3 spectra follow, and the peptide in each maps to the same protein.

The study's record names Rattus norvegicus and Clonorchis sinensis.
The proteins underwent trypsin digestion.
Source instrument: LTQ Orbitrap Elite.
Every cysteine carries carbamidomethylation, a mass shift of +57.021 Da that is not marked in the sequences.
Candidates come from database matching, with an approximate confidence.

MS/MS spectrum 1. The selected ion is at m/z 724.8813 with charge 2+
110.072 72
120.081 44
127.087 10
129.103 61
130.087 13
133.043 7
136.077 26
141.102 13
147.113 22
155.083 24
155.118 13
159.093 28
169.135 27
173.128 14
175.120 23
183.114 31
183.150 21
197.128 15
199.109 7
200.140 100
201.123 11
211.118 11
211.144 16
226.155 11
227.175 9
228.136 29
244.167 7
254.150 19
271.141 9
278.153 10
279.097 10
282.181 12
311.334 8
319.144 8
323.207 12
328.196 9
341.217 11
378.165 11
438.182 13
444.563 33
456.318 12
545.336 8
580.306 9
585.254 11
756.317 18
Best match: NLLGPVVGNFCMK
Estimated confidence: 0.99
Marked peaks: 147.11 y1, 278.15 y2, 438.18 y3, 585.25 y4, 756.32 y6, 228.14 b2, 341.22 b3, 129.10 y1-H2O, 130.09 y1-NH3, 323.21 b3-H2O, 200.14 a2, 254.15 int. GPV, 271.14 int. VGN, 120.08 imm(F), 133.04 imm(C(cam))

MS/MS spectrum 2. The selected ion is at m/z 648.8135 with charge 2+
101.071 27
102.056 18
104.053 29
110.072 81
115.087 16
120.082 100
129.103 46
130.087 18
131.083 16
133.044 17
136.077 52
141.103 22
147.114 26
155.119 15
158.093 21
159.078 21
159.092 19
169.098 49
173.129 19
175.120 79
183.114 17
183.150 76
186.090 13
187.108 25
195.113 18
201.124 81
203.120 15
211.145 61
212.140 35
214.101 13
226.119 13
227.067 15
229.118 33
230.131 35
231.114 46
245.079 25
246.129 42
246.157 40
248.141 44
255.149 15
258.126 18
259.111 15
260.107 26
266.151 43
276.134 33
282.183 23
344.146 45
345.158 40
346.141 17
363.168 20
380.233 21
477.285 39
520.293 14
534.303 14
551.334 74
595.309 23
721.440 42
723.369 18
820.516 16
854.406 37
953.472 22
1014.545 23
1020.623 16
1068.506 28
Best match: VEDVMQFCIR
Estimated confidence: 0.99
Marked peaks: 175.12 y1, 595.31 y4, 723.37 y5, 854.41 y6, 953.47 y7, 1068.51 y8, 229.12 b2, 344.15 b3, 158.09 y1-NH3, 201.12 a2, 101.07 imm(Q), 102.06 imm(E), 104.05 imm(M), 120.08 imm(F), 133.04 imm(C(cam))

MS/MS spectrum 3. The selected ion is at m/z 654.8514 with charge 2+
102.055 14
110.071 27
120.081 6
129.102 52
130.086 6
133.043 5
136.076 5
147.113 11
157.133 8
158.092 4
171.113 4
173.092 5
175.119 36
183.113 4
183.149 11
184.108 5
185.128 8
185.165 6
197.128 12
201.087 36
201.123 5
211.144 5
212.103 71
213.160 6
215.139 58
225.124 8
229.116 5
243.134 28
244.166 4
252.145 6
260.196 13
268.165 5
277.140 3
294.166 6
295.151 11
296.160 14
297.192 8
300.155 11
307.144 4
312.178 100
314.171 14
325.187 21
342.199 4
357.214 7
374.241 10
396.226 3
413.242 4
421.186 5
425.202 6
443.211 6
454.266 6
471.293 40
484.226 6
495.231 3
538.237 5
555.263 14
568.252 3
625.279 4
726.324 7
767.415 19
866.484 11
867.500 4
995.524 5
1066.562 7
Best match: ELAEVLVAGDHR
Estimated confidence: 0.99
Marked peaks: 175.12 y1, 312.18 y2, 484.23 y4, 555.26 y5, 767.42 y7, 866.48 y8, 995.52 y9, 1066.56 y10, 243.13 b2, 314.17 b3, 443.21 b4, 158.09 y1-NH3, 294.17 y2-H2O, 295.15 y2-NH3, 538.24 y5-NH3, 225.12 b2-H2O, 296.16 b3-H2O, 425.20 b4-H2O, 102.06 a1, 215.14 a2, 157.13 int. LA-CO, 171.11 int. VA, 173.09 int. AE-CO, 185.13 int. LA, 185.17 int. VL-CO, 201.09 int. AE, 201.12 int. EV-CO, 213.16 int. VL, 229.12 int. EV, 300.16 int. AEV, 342.20 int. EVL, 413.24 int. LAEV, 110.07 imm(H)

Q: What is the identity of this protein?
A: Malate dehydrogenase, NAD-dependent (CSKR_113444, A0A8T1LYF9, Clonorchis sinensis).

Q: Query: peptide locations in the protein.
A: VEDVMQFCIR (35-44), ELAEVLVAGDHR (58-69), NLLGPVVGNFCMK (113-125).

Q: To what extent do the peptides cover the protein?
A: 35 out of 389 residues (9%).